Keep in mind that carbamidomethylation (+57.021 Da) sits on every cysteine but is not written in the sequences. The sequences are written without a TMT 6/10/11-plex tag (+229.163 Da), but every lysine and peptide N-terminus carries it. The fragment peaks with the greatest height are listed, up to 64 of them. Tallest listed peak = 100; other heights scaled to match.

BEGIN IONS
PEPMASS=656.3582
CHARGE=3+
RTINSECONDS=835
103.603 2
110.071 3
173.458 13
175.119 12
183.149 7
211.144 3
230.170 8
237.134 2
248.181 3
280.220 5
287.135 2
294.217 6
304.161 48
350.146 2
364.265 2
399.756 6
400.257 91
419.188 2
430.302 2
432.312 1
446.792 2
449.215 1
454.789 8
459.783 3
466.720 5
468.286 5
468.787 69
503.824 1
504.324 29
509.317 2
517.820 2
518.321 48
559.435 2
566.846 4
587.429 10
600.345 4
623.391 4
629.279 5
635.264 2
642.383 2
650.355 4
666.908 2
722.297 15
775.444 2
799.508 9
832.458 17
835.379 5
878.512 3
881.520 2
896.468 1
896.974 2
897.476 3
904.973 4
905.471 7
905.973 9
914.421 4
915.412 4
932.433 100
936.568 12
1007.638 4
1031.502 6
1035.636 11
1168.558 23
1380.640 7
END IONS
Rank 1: KPDHVPISSEDER
Posterior probability: 0.99
Elemental formula: C79[13C]8H141N21[15N]2O28
Calculated monoisotopic mass: 1966.0525 Da
Share of listed intensity explained: 83%
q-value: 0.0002
Protein match: Ubiquitin-like modifier-activating enzyme 6 (UBA6, A0AVT1)
Residues: 810-822
Taxon: Homo sapiens
Order not shown by the fragments: P2-D3, S9-E10
Peak labels:
| m/z | ion |
|---|---|
| 175.119 | y1+ |
| 304.161 | y2+ |
| 419.188 | y3+ |
| 635.264 | y5+ |
| 722.297 | y6+ |
| 835.379 | y7+ |
| 932.433 | y8+ |
| 466.720 | y8++ |
| 1031.502 | y9+ |
| 1168.558 | y10+ |
| 1380.640 | y12+ |
| 587.429 | b1+ |
| 294.217 | b1++ |
| 799.508 | b3+ |
| 400.257 | b3++ |
| 936.568 | b4+ |
| 468.787 | b4++ |
| 1035.636 | b5+ |
| 518.321 | b5++ |
| 566.846 | b6++ |
| 623.391 | b7++ |
| 666.908 | b8++ |
| 832.458 | b11++ |
| 896.974 | b12++ |
| 287.135 | y2-NH3+ |
| 914.421 | y8-H2O+ |
| 915.412 | y8-NH3+ |
| 459.783 | b4-H2O++ |
| 509.317 | b5-H2O++ |
| 559.435 | a1+ |
| 1007.638 | a5+ |
| 650.355 | p-H2O+++ |
| 183.149 | PI-CO internal |
| 211.144 | PI internal |
| 237.134 | HV internal |
| 350.146 | PDH internal |
| 449.215 | PDHV internal |
| 629.279 | PISSED internal |
| 110.071 | Imm-H |
| 230.170 | intact tag |
| 897.476 | b12++ 13C |

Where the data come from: Origin (species): Homo sapiens. Conditions of this sample: material: sperm from semen; clinical group: normal. The digesting enzyme was trypsin. Data were collected with HCD fragmentation on Orbitrap Fusion.